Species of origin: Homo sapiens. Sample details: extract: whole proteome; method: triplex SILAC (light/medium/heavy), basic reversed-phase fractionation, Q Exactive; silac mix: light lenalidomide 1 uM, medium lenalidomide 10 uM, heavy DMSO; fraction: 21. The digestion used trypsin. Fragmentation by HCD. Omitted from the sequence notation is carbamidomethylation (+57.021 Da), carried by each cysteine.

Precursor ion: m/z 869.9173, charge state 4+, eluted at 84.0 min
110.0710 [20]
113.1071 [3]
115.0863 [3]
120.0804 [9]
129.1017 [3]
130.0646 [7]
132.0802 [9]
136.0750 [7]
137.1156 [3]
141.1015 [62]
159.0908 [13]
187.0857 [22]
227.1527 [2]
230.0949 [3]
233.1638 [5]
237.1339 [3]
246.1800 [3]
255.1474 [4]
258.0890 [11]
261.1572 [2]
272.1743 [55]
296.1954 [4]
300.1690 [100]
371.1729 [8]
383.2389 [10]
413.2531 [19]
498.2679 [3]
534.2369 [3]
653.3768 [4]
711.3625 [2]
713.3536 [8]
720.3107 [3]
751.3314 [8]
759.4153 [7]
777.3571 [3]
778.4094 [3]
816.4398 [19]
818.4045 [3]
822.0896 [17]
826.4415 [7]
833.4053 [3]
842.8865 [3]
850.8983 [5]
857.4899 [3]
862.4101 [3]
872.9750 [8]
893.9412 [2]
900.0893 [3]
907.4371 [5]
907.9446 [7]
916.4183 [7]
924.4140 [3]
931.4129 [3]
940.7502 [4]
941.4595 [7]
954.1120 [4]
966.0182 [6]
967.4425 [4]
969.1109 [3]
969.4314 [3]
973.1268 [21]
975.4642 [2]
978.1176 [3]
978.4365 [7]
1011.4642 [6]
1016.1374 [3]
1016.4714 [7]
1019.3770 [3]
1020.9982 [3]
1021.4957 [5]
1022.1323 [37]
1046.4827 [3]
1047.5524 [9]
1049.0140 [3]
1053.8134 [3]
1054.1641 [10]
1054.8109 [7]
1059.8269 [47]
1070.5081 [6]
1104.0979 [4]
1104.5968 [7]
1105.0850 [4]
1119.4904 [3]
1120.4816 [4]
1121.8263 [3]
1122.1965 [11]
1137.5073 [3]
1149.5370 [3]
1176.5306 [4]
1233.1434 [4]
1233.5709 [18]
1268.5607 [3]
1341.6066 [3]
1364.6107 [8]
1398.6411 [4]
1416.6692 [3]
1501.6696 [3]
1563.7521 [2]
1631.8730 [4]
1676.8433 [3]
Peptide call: LWLFGYDEQRQPLTVEHMYEDISQDHVK
Est. probability: 99%
Mods: none | Theoretical neutral mass: 3475.6507 Da | Error: -3.0 ppm | Share of listed intensity explained: 51% | Bonds covered: 16 of 27 | Taxon: Homo sapiens | Observed mass: 3475.640 Da
Peak assignments: 246.1800: y2, 383.2389: y3, 498.2679: y4, 713.3536: y6, 826.4415: y7, 941.4595: y8, 1070.5081: y9, 1233.5709: y10, 1364.6107: y11, 1501.6696: y12, 751.3314: y12 2+, 1020.9982: y17 2+, 818.4045: y20 3+, 954.1120: y23 3+, 973.1268: y24 3+, 1022.1323: y25 3+, 1059.8269: y26 3+, 300.1690: b2, 413.2531: b3, 129.1017: y1-H2O, 272.1743: a2, 233.1638: int LF-CO, 237.1339: int HV, 261.1572: int LF, 110.0710: H immonium, 120.0804: F immonium, 136.0750: Y immonium, 159.0908: W immonium, 1021.4957: y17 2+ isotope